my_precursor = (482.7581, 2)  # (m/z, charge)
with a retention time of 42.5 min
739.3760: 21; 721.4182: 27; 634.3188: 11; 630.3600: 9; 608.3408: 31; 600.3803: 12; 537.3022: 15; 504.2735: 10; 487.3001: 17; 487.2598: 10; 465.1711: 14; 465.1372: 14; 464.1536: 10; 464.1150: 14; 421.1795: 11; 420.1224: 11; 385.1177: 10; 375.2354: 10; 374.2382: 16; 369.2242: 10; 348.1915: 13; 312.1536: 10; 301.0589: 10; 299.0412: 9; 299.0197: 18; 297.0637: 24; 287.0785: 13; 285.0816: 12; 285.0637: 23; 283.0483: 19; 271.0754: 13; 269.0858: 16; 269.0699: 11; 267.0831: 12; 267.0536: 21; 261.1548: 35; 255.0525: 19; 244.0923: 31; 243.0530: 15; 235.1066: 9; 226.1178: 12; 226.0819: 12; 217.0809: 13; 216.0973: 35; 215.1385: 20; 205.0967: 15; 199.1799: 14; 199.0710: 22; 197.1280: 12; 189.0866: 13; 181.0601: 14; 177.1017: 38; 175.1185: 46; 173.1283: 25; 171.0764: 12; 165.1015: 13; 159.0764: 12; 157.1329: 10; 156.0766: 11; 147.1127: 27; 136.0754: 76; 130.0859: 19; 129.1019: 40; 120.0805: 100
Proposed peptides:
  NEIAYLNK: confident
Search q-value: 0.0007 | From protein: Dual specificity protein kinase TTK (TTK, P33981) | Taxon: Homo sapiens | Residues whose order the peaks leave open: N1-E2
Identified fragments:
m/z 147.1127: y1
m/z 261.1548: y2
m/z 374.2382: y3
m/z 537.3022: y4
m/z 608.3408: y5
m/z 721.4182: y6
m/z 244.0923: b2
m/z 129.1019: y1-H2O
m/z 130.0859: y1-NH3
m/z 226.0819: b2-H2O
m/z 216.0973: a2
m/z 348.1915: internal-IAY
m/z 136.0754: immonium Y

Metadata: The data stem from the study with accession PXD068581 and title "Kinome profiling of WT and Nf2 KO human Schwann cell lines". The biological source of the sample is Homo sapiens. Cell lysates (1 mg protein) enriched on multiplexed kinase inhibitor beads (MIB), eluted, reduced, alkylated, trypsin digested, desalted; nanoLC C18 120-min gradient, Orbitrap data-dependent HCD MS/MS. The sample: strain: hTERT ipn02.3 2lambda Schwann cell line; material: cultured Schwann cells; genotype: NF2 knockout; clone: NF2 knockout clone 3; medium: DMEM with 10% fetal bovine serum; extract: multiplexed kinase inhibitor bead (MIB) enrichment. The proteins had been digested by trypsin. Precursors were fragmented using HCD; instrument: Q Exactive HF.